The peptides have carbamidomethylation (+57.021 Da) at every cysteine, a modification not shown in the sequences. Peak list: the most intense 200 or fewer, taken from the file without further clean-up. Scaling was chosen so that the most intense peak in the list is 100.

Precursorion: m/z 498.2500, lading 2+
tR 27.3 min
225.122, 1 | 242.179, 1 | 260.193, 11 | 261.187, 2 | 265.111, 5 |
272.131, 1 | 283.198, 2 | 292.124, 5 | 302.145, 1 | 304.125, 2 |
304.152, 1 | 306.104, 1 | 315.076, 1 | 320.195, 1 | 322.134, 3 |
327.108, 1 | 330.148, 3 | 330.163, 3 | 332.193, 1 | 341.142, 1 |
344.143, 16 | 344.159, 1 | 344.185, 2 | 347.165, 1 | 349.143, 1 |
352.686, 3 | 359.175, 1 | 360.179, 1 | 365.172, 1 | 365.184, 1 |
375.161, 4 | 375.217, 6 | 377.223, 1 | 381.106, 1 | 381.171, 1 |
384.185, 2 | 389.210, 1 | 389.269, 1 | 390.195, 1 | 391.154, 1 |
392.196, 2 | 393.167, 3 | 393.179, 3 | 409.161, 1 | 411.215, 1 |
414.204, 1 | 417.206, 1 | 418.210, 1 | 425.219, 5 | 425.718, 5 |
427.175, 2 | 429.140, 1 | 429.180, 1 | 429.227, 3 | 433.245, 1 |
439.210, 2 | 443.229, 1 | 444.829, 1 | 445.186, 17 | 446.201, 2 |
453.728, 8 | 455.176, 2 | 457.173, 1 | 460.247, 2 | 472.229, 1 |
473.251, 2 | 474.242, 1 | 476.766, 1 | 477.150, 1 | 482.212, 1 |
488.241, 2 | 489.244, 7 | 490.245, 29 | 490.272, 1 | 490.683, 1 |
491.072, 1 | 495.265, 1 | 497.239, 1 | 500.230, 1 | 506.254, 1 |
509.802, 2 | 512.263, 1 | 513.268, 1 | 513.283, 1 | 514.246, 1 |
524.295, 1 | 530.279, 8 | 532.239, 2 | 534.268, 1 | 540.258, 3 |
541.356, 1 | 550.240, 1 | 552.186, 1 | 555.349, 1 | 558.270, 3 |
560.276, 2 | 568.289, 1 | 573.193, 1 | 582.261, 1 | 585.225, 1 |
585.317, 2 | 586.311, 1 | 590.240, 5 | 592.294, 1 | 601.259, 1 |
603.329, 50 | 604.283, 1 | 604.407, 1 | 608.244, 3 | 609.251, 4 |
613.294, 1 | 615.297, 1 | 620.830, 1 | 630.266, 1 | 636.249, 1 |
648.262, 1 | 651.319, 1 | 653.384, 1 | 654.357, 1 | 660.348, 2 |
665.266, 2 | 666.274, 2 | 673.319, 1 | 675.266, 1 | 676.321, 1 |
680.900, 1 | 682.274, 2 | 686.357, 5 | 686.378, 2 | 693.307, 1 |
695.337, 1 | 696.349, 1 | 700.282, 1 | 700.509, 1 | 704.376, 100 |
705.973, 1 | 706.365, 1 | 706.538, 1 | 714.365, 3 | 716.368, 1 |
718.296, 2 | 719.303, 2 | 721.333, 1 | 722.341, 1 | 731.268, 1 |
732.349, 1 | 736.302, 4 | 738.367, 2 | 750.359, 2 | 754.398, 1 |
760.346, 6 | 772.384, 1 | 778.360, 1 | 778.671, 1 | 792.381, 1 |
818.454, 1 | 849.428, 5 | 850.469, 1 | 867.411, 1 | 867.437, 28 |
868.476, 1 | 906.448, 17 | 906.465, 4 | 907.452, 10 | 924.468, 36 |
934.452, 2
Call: AGYTLDDIK
Confidence: 99%
Other contenders: none in contention
Molecular formula: C44H70N10O16; Calculated mass: 994.4971 Da
Identified fragments:
260.193,y2 +IK
375.217,y3 +D
490.245,y4 +D
603.329,y5 +L
704.376,y6 +T
352.686,y6(2+)
867.437,y7 +Y
924.468,y8 +G
292.124,b3 +AGY
393.179,b4 +T
506.254,b5 +L
736.302,b7 +DD
472.229,y4-18
585.317,y5-18
586.311,y5-17
686.378,y6-18
344.185,y6-17(2+)
849.428,y7-18
425.219,y7-18(2+)
906.465,y8-18
453.728,y8-18(2+)
375.161,b4-18
488.241,b5-18
718.296,b7-18
489.244,p-18(2+)
304.125,internal-GYT-18
322.134,internal-GYT
330.163,internal-TLD
344.143,internal-LDD
445.186,internal-TLDD
425.718,y7-18(2+)+i
719.303,b7-18+i

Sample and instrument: Proteins were cut into peptides with trypsin.